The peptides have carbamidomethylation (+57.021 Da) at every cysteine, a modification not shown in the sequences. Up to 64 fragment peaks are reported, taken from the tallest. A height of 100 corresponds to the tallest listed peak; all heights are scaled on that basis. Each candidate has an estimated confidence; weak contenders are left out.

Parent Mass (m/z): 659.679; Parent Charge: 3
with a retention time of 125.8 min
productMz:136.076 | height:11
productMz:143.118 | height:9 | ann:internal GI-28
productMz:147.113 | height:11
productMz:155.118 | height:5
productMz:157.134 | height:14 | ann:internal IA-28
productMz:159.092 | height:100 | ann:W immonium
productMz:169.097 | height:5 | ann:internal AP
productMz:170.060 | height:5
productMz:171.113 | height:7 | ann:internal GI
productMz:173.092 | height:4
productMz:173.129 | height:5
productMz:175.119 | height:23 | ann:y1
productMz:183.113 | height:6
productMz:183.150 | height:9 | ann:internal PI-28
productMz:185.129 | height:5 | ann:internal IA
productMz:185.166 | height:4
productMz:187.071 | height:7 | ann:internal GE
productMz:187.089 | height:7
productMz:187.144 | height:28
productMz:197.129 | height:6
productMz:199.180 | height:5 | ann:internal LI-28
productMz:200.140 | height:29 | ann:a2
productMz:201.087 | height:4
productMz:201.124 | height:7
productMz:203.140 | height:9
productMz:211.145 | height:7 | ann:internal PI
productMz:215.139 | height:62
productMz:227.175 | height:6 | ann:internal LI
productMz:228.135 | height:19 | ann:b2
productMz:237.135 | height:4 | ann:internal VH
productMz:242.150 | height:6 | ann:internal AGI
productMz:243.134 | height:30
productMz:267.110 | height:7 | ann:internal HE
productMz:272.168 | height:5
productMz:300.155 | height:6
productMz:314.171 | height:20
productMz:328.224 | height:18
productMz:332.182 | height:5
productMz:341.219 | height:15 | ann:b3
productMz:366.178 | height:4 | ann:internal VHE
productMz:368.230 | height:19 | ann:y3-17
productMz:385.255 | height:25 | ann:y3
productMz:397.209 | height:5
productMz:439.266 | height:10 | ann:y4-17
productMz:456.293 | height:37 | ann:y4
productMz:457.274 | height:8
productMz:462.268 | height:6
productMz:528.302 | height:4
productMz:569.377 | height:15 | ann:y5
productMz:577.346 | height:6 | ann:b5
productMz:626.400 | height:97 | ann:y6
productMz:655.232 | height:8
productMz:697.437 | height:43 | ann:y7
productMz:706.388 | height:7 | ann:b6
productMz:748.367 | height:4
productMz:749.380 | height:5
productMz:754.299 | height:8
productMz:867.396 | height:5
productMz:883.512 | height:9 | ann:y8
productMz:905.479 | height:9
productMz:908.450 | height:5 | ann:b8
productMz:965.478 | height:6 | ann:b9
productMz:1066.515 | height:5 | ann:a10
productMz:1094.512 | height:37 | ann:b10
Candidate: NLIVHESDGEWAGIAPIR
Assignment confidence: 99%
Theoretical neutral mass: 1976.0116 Da
Organism: Caenorhabditis elegans
Neutral mass: 1976.015 Da
Stretches of unproven order: N1-L2, V4-H5, S7-D8, P16-I17

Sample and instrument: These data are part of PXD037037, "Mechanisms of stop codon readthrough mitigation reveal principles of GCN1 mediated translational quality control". The study covers Caenorhabditis elegans and Homo sapiens. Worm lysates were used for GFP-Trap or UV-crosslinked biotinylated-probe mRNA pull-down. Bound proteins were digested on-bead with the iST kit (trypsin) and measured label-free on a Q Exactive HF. enzyme=trypsin. The measurements used Q Exactive HF as the mass spectrometer and HCD for fragmentation.